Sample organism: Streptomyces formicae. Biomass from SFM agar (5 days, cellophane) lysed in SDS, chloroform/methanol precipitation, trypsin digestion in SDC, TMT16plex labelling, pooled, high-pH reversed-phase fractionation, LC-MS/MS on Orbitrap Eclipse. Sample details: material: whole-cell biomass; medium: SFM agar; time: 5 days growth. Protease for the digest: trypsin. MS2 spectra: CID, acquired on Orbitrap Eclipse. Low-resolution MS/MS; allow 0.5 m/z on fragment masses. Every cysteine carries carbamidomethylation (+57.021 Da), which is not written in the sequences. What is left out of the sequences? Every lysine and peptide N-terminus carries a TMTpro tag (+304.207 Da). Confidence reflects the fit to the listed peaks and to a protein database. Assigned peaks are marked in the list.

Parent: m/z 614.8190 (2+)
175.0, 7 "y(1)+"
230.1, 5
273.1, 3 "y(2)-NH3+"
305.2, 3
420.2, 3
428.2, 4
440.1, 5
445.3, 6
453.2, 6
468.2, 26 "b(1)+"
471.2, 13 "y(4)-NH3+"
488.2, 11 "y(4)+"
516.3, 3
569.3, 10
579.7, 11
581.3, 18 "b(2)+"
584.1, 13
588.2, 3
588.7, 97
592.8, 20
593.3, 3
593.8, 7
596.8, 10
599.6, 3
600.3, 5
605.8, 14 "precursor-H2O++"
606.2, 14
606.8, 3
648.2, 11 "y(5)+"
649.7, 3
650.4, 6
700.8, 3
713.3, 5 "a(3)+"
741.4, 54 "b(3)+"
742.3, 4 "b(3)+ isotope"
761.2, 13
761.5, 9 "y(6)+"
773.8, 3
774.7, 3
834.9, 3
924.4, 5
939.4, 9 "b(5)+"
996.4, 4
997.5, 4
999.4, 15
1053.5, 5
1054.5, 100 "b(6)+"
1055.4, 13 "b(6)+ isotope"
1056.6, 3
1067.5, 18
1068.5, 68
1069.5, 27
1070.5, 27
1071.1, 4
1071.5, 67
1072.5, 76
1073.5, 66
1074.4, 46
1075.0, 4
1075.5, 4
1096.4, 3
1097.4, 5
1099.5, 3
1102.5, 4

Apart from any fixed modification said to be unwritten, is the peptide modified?
No, there is none to report.

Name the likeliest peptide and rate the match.
* YLCPTDR	99%